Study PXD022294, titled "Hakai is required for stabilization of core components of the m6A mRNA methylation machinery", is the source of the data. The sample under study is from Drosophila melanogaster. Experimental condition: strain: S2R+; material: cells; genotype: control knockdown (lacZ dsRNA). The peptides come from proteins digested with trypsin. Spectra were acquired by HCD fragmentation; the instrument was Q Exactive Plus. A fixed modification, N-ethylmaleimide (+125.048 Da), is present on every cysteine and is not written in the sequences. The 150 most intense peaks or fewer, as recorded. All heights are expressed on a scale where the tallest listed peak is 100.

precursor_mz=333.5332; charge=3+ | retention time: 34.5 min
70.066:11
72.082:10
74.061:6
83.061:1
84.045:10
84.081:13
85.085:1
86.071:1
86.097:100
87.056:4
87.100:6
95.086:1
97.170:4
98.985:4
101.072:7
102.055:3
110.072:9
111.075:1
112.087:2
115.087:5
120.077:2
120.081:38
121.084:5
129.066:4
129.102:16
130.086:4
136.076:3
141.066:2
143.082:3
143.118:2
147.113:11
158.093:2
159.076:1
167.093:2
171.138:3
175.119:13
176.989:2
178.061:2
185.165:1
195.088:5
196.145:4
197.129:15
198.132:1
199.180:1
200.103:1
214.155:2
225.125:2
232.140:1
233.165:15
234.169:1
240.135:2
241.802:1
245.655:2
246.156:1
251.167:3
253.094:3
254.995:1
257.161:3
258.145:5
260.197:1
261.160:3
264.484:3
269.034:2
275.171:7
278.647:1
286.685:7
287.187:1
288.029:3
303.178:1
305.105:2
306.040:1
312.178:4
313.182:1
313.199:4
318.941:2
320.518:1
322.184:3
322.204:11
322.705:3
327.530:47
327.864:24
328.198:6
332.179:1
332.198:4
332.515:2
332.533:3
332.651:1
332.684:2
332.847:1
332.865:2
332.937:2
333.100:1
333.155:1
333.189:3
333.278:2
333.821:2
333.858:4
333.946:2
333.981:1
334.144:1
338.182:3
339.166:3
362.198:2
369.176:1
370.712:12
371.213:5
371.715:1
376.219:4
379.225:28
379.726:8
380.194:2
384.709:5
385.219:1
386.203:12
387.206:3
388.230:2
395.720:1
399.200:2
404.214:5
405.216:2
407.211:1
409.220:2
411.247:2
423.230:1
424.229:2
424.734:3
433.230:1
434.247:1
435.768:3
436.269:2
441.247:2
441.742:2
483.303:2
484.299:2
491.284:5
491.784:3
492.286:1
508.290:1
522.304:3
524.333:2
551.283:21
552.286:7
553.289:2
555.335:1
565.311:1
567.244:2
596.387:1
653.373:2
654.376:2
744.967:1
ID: QLNAAAVRR (confidence 0.99)
Modified residues: none; Elemental formula: C41H75N17O12; Error: -0.3 ppm; Explained intensity: 46%; Cleavages seen: 6 of 8; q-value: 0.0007; Source protein: Lethal(2) giant larvae protein (l(2)gl, P08111); Residues: 923-931; Taxon: Drosophila melanogaster; Precursor neutral mass: 997.578 Da
Annotation: Imm-V (72.082) | Imm-Q-NH3 (84.045) | Imm-L/I (86.097) | Imm-N (87.056) | Imm-L/I 13C (87.100) | a1 (101.072) | Imm-R-NH3 (112.087) | int. AA-CO (115.087) | int. AA (143.082) | y1-NH3 (158.093) | y1 (175.119) | a2 (214.155) | b2-NH3 (225.125) | y4^2 (251.167) | y5^2 (286.685) | y5^2 13C (287.187) | y6^2 (322.204) | y6^2 13C (322.705) | prec-H2O^3 (327.530) | prec-H2O^3 13C (327.864) | prec-H2O^3 13C2 (328.198) | b3-H2O (338.182) | b3-NH3 (339.166) | y7-NH3^2 (370.712) | y7-NH3^2 13C (371.213) | y7-NH3^2 13C2 (371.715) | y7^2 (379.225) | y7^2 13C (379.726) | b4-H2O (409.220) | y8^2 (435.768) | y8^2 13C (436.269) | y4-NH3 (484.299) | y5-NH3 (555.335)